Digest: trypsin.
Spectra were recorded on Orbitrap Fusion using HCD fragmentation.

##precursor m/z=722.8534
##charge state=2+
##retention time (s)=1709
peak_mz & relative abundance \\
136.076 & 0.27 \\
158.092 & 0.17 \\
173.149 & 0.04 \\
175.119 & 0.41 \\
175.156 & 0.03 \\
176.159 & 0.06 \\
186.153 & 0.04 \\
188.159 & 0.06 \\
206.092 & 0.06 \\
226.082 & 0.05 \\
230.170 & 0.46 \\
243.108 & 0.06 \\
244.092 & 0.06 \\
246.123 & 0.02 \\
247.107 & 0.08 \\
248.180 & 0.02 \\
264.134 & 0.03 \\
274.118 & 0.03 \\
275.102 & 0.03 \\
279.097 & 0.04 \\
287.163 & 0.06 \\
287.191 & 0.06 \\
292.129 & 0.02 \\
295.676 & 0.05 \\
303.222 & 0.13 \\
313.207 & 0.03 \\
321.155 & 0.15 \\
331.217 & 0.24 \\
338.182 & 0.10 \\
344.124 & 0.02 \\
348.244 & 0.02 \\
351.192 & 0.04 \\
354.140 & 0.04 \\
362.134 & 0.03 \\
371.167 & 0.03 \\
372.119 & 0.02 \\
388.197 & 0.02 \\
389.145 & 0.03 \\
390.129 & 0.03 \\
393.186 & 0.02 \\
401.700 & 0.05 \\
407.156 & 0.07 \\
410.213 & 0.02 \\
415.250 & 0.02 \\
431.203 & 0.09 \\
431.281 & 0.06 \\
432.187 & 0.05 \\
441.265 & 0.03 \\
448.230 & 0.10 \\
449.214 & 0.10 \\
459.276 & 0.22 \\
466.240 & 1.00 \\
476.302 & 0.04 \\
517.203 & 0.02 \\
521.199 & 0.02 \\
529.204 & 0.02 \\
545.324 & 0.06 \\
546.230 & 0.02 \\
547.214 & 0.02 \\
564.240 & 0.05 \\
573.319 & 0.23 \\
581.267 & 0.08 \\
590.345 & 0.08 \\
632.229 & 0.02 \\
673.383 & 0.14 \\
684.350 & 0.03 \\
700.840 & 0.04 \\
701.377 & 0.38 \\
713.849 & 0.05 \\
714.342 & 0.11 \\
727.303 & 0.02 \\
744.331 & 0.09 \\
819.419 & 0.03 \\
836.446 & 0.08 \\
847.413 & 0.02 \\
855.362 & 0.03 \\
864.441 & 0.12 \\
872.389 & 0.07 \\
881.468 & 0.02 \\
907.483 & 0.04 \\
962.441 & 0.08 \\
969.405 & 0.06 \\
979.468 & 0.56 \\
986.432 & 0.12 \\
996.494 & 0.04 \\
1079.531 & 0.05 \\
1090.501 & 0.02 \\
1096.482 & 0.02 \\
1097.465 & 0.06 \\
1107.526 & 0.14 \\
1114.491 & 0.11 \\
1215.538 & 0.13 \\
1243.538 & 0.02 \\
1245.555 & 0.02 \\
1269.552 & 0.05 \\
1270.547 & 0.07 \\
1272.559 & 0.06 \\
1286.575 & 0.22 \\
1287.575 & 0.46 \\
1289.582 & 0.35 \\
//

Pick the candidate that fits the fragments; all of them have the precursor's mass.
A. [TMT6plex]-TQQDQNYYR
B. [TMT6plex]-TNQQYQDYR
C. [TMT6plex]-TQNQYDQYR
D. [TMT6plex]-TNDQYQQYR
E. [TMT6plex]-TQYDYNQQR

C ([TMT6plex]-TQNQYDQYR). The matched b and y ions number 7 for A, 11 for B, 15 for C, 7 for D and 5 for E.

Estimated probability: 99%
Annotated peaks: immonium Y 136.076; y1-NH3 158.092; y1 175.119; whole tag 230.170; internal QN 243.108; internal DQ 244.092; internal QY-CO 264.134; internal YD 279.097; internal QY 292.129; a1 303.222; y2-NH3 321.155; b1 331.217; y2 338.182; internal QNQ 371.167; internal QYD 407.156; a2 431.281; b2-H2O 441.265; y3-H2O 448.230; y3-NH3 449.214; b2 459.276; y3 466.240; internal NQYD 521.199; a3 545.324; y4-NH3 564.240; b3 573.319; y4 581.267; a4 673.383; b4-NH3 684.350; b4 701.377; precursor-H2O^2 713.849; precursor-NH3^2 714.342; y5-NH3 727.303; y5 744.331; a5 836.446; b5-NH3 847.413; y6-NH3 855.362; b5 864.441; y6 872.389; b6-NH3 962.441; y7-NH3 969.405; b6 979.468; y7 986.432; a7 1079.531; b7-NH3 1090.501; y8-H2O 1096.482; y8-NH3 1097.465; b7 1107.526; y8 1114.491